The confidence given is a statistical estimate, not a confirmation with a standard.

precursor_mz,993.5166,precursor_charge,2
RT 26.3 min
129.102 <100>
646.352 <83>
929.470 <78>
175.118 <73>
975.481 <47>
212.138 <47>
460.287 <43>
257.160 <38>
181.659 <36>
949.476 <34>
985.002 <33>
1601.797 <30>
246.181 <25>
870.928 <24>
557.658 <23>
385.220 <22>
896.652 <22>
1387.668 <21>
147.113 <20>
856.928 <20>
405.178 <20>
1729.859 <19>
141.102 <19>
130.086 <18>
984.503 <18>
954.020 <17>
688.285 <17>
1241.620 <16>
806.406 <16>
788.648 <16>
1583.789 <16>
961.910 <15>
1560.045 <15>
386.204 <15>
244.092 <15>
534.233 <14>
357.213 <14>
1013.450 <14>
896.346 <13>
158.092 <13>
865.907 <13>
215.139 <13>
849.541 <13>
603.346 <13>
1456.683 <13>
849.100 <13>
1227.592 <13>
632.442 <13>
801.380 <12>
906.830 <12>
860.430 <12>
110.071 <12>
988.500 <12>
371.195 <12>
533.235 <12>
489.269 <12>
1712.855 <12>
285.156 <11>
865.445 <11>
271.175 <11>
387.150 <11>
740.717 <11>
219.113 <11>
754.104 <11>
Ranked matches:
1. (+57.02)-AKQTLENERGELANEVK | medium
2. AK(+57.02)QTLENERGELANEVK | very low
Positional isomers that this scan does not fully resolve.
Taxon: Mus musculus
Labelled peaks (best match): 129.102: y1-H2O | 929.470: y16²⁺ | 257.160: b2 | 985.002: parent-NH3²⁺ | 1601.797: y14 | 246.181: y2 | 870.928: b15²⁺ | 385.220: b3 | 1387.668: y12 | 147.113: y1 | 856.928: y15-NH3²⁺ | 1729.859: y15 | 130.086: y1-NH3 | 984.503: parent-H2O²⁺ | 1241.620: y11-NH3 | 806.406: b14²⁺ | 1583.789: y14-H2O | 357.213: y3-H2O | 371.195: internal GELA | 489.269: y4 | 1712.855: y15-NH3 | 865.445: y15²⁺

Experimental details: Sample origin: Mus musculus. The sample: material: keratinocytes; genotype: Cre-inducible TurboID-MAP3K1 transgenic. The proteins underwent trypsin digestion. The peptide ions were fragmented by HCD; the mass spectrometer was Orbitrap Eclipse.